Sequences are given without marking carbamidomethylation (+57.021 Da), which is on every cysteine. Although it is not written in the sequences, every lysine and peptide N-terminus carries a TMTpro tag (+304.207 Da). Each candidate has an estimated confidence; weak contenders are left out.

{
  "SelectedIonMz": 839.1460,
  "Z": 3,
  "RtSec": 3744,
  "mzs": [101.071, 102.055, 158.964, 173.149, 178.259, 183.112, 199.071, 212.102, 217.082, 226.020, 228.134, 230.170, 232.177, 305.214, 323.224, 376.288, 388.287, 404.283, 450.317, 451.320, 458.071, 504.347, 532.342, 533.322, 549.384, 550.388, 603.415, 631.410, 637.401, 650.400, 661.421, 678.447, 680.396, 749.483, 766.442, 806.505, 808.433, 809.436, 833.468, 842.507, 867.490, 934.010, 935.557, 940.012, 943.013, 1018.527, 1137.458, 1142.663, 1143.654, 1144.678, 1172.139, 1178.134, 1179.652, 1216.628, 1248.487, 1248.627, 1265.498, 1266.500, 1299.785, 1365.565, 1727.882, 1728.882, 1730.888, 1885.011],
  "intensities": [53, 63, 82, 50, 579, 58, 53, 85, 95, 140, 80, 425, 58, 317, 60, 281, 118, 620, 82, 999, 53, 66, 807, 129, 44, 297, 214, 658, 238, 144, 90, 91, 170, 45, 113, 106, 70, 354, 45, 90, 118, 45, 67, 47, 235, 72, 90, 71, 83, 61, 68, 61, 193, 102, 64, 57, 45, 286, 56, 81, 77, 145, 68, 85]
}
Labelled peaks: 451.320 y1, 637.401 y2, 766.442 y3, 867.490 y4, 1299.785 y5, 650.400 y5++, 1885.011 y10, 943.013 y10++, 404.283 b1, 532.342 b2, 631.410 b3, 842.507 b5, 1216.628 b8, 940.012 b11++, 934.010 y10-H2O++, 376.288 a1, 504.347 a2, 603.415 a3, 833.468 precursor-NH3+++, 212.102 int. PN, 228.134 int. QV, 1018.527 int. PNMQDK, 101.071 immonium Q, 102.055 immonium E, 305.214 intact tag
Matches:
* VQVPNMQDKTEWK [99%]
Elemental formula: C94[13C]21H186N22[15N]6O31S | Precursor error: +3.0 ppm | Share of listed intensity explained: 54% | Backbone bonds with an ion: 9 of 12 | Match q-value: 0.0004 | Protein: Splicing factor 3A subunit 1 (Sf3a1, Q8K4Z5) | Position in protein: 707-719 | Species: Mus musculus

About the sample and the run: Sample: Mus musculus. Conditions of this sample: material: heart. Proteins were subjected to digestion with trypsin. Setup: Orbitrap Fusion Lumos, HCD.